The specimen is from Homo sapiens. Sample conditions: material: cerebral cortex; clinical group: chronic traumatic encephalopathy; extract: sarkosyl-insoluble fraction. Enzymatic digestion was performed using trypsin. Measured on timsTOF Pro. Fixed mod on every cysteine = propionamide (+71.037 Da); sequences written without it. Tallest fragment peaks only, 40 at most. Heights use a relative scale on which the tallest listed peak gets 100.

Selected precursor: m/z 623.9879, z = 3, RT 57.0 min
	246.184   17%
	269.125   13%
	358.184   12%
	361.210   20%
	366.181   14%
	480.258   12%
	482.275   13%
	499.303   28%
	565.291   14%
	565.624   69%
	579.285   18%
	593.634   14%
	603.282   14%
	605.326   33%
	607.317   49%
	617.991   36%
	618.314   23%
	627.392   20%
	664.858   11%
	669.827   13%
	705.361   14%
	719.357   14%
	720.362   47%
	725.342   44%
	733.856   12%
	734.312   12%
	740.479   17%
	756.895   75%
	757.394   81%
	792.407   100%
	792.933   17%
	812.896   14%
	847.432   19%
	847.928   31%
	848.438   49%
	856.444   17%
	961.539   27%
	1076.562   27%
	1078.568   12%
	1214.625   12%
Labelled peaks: y2+ at 246.184, y3+ at 361.210, y5+ at 605.326, y6+ at 720.362, y7+ at 848.438, y8+ at 961.539, y9+ at 1076.562, y10++ at 607.317, y13++ at 756.895, y14++ at 792.407, y15++ at 856.444, b15++ at 812.896, y15-H2O++ at 847.432, y15-NH3++ at 847.928, b3-H2O+ at 269.125, p-H2O+++ at 617.991, p-NH3+++ at 618.314, internal IHD at 366.181, y13++ isotope at 757.394
First choice: GTQAGEIHDLKDMLDVK (almost certain, 99%)
Matched intensity: 64%
Backbone bonds with an ion: 11 of 16
Source protein: ELKS/Rab6-interacting/CAST family member 1 (ERC1, Q8IUD2)
Species: Homo sapiens
Measured neutral mass: 1868.942 Da
Stretches of unproven order: G1-T2, G5-I7, M13-L14, V16-K17